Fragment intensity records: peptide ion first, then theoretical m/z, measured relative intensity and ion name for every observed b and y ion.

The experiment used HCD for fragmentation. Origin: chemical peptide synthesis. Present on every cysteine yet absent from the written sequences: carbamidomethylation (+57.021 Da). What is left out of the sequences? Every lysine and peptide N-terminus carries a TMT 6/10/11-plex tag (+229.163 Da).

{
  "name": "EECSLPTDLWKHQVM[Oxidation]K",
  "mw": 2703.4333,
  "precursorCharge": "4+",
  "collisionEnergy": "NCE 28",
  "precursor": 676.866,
  "masses": [444.252,515.311,523.311,619.687,622.380,622.881,652.341,695.028,715.921,728.050,735.318,848.402,929.026],
  "heights": [14,57,14,100,29,29,29,71,29,29,57,57,57],
  "ann": ["y5²⁺","y8³⁺","y2","y11³⁺","y3","y6²⁺","b12³⁺","b13³⁺","y7²⁺","b14³⁺","b4","b5","y11²⁺"]
}

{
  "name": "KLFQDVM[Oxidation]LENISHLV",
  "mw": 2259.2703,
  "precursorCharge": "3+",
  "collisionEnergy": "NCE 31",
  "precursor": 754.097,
  "masses": [231.170,368.229,424.294,455.261,488.323,545.837,595.371,668.889,682.388,725.431,789.952,846.973,903.515,947.031,1015.561],
  "heights": [8,38,15,23,15,62,31,46,8,23,54,92,69,100,8],
  "ann": ["y2","y3","b3²⁺","y4","b4²⁺","b5²⁺","b6²⁺","b7²⁺","y6","b8²⁺","b9²⁺","b10²⁺","b11²⁺","b12²⁺","b13²⁺"]
}

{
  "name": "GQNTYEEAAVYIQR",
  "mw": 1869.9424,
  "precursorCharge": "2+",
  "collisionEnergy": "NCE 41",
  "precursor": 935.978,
  "masses": [175.119,287.192,303.178,415.250,416.262,529.293,579.325,630.341,678.393,749.430,793.404,820.468,922.447,949.510,1051.489,1078.553,1122.526,1193.564,1241.616,1292.632,1342.664,1455.695,1456.707,1584.765,1696.838],
  "heights": [100,56,24,48,21,56,22,80,12,14,59,38,56,21,59,12,47,40,12,10,7,2,6,1,4],
  "ann": ["y1","b1","y2","b2","y3","b3","y4","b4","y5","y6","b5","y7","b6","y8","b7","y9","b8","b9","y10","b10","y11","b11","y12","y13","b13"]
}

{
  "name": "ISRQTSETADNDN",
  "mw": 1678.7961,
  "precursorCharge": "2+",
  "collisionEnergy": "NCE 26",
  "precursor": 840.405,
  "masses": [248.088,343.254,362.131,477.158,516.288,548.195,566.812,586.387,602.330,649.242,659.844,716.865,774.379,815.494,902.526,1031.568,1132.616,1203.653,1318.680,1337.556],
  "heights": [2,4,2,2,5,2,3,1,6,3,87,14,100,2,1,3,2,2,2,2],
  "ann": ["y2","b1","y3","y4","b7²⁺","y5","b8²⁺","b3","b9²⁺","y6","b10²⁺","b11²⁺","b12²⁺","b5","b6","b7","b8","b9","b10","y12"]
}

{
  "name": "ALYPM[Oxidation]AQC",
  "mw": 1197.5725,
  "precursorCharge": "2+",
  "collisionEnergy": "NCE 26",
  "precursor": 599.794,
  "masses": [179.048,307.107,378.144,414.291,577.355,622.232,821.443,892.480,1020.539],
  "heights": [52,15,8,11,100,9,25,19,19],
  "ann": ["y1","y2","y3","b2","b3","y5","b5","b6","b7"]
}

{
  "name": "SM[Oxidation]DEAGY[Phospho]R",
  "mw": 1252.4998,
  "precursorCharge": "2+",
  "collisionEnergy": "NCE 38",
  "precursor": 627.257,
  "masses": [175.119,317.202,418.149,464.238,475.170,546.207,579.265,675.250,708.307,779.344,790.277,836.366,1079.395],
  "heights": [89,31,5,7,12,65,35,100,21,11,24,18,8],
  "ann": ["y1","b1","y2","b2","y3","y4","b3","y5","b4","b5","y6","b6","b7"]
}

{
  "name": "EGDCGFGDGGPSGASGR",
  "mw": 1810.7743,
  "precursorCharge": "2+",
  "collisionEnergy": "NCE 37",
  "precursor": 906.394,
  "masses": [175.119,232.140,319.172,359.213,373.183,390.210,416.234,447.231,531.261,534.263,631.316,688.337,691.292,745.359,748.313,860.386,895.382,917.407,952.403,1064.476,1067.430,1121.497,1124.452,1181.473,1281.528,1396.555,1453.576,1637.670],
  "heights": [10,4,4,18,2,3,4,5,46,2,5,5,6,100,9,4,9,6,5,3,36,5,5,9,13,1,4,1],
  "ann": ["y1","y2","y3","b1","y9²⁺","y4","b2","y5","b3","y6","y7","y8","b4","y9","b5","y10","b6","y11","b7","y12","b8","y13","b9","b10","y14","y15","y16","b16"]
}

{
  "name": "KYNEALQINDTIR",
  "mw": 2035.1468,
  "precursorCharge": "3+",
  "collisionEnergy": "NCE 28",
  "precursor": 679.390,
  "masses": [175.119,288.203,294.218,375.749,389.251,432.771,497.292,504.278,532.811,587.428,589.353,618.321,653.382,709.924,731.405,766.945,824.459,859.463,874.983,931.525,972.547,1043.584,1172.627,1177.698,1449.733],
  "heights": [36,3,8,11,77,16,58,5,70,3,75,18,100,37,28,12,71,23,13,9,12,15,3,5,3],
  "ann": ["y1","y2","b1²⁺","b2²⁺","y3","b3²⁺","b4²⁺","y4","b5²⁺","b1","b6²⁺","y5","b7²⁺","b8²⁺","y6","b9²⁺","b10²⁺","y7","b11²⁺","b12²⁺","y8","y9","y10","b6","y12"]
}

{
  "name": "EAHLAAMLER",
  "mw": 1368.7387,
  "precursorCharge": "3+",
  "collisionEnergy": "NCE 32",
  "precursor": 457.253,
  "masses": [175.119,284.158,304.162,340.700,359.213,376.219,411.737,417.246,430.250,548.286,567.309,619.323,690.360,803.444],
  "heights": [52,97,3,29,15,24,17,12,68,20,100,63,87,20],
  "ann": ["y1","b3²⁺","y2","b4²⁺","b1","b5²⁺","b6²⁺","y3","b2","y4","b3","y5","y6","y7"]
}

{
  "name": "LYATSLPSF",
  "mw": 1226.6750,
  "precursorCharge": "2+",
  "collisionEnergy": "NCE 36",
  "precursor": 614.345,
  "masses": [166.086,253.118,343.254,350.171,506.318,577.355,678.402,765.434,878.518],
  "heights": [11,30,24,44,26,32,48,100,22],
  "ann": ["y1","y2","b1","y3","b2","b3","b4","b5","b6"]
}

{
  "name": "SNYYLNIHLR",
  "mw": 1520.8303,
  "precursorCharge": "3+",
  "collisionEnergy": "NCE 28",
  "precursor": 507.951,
  "masses": [175.119,213.135,269.677,288.203,326.698,383.240,425.262,431.245,538.346,546.303,594.308,652.389,674.367,757.372,765.473,870.456,928.536,984.499,1097.583],
  "heights": [11,8,4,10,12,9,38,26,24,4,100,64,3,54,36,14,5,14,3],
  "ann": ["y1","y3²⁺","y4²⁺","y2","y5²⁺","y6²⁺","y3","b2","y4","y8²⁺","b3","y5","b9²⁺","b4","y6","b5","y7","b6","b7"]
}

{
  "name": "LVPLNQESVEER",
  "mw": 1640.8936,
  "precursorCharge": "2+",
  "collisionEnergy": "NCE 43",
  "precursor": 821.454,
  "masses": [175.119,304.162,343.254,433.204,442.323,532.273,539.375,619.305,652.460,748.347,766.502,876.406,990.449,1023.604,1103.533,1200.585,1299.654,1467.789],
  "heights": [31,26,100,4,46,3,2,12,6,3,4,2,3,1,2,14,3,1],
  "ann": ["y1","y2","b1","y3","b2","y4","b3","y5","b4","y6","b5","y7","y8","b7","y9","y10","y11","b11"]
}

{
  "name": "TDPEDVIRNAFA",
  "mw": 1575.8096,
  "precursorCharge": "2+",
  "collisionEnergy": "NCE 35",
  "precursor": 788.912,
  "masses": [237.123,331.218,446.245,578.305,635.335,670.854,672.340,691.389,744.388,787.367,790.457,886.436,905.484,999.520,1131.579,1246.606],
  "heights": [4,10,100,10,4,5,4,3,7,29,28,14,6,5,74,4],
  "ann": ["y2","b1","b2","y5","b9²⁺","b10²⁺","b4","y6","b11²⁺","b5","y7","b6","y8","b7","y10","y11"]
}